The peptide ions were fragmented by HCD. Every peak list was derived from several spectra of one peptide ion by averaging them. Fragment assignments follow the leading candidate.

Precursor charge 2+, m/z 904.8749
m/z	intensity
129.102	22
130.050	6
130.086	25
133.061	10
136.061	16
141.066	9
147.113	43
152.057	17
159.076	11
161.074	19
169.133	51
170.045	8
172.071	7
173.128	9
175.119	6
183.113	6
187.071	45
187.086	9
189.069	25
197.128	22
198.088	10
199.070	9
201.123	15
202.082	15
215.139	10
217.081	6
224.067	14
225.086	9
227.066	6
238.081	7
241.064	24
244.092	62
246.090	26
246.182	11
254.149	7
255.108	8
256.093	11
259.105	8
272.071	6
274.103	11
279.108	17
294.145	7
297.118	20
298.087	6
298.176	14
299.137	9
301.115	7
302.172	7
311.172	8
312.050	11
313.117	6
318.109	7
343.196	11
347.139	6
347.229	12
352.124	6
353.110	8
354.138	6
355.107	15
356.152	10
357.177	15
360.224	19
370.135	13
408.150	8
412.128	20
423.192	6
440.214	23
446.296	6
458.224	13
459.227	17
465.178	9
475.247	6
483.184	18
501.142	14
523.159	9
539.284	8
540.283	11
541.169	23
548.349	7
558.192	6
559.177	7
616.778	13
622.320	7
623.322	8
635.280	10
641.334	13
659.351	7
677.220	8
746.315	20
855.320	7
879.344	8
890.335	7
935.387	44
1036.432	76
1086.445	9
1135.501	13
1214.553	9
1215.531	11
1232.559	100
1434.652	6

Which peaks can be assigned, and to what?
147.11 → y1
246.18 → y2
360.22 → y3
475.25 → y4
879.34 → y7
189.07 → b2
246.09 → b3
129.10 → y1-18
130.09 → y1-17
343.20 → y3-17
458.22 → y4-17
1215.53 → y11-18
558.19 → b6-18
559.18 → b6-17
161.07 → a2

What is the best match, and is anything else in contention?
  GMGESNPVTGNTC(+86.00)DNVK - 0.99